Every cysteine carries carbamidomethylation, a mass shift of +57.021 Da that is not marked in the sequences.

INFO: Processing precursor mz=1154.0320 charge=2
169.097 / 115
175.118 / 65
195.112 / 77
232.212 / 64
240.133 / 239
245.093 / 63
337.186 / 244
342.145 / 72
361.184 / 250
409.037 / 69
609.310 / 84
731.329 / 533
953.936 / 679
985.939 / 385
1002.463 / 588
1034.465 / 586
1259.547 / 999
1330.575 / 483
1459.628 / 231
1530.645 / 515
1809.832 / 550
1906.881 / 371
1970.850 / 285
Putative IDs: {"PAAPPPM[+15.9949]VAEAPSGGTEPGSEGER": "low", "PAAPP[+15.9949]PMVAEAPSGGTEPGSEGER": "very low", "PAAPPP[+15.9949]MVAEAPSGGTEPGSEGER": "very low"}
Same sequence; the site is what is uncertain.
Protein: Y-box-binding protein 2 (Ybx2, Q9Z2C8)
Taxon: Mus musculus
Interpreted peaks, taking the likeliest candidate: y13 1259.55, y20-CH4SO++ 953.94, y21-CH4SO++ 1002.46, y21++ 1034.47, y7 731.33, y16 1530.65, y14 1330.58, y20++ 985.94, y20-CH4SO 1906.88, y20 1970.85, y3 361.18, b4 337.19, b3 240.13, y15 1459.63, b2 169.10, internal PP 195.11, internal PPM[+15.9949] 342.15, y1 175.12, internal PM[+15.9949] 245.09

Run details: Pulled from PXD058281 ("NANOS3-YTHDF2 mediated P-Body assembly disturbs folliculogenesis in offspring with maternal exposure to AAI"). Sample species: Mus musculus. Recorded for this sample: extract: DDX6 immunoprecipitation. Proteins were subjected to digestion with trypsin. Precursors were fragmented using HCD; instrument: Q Exactive HF.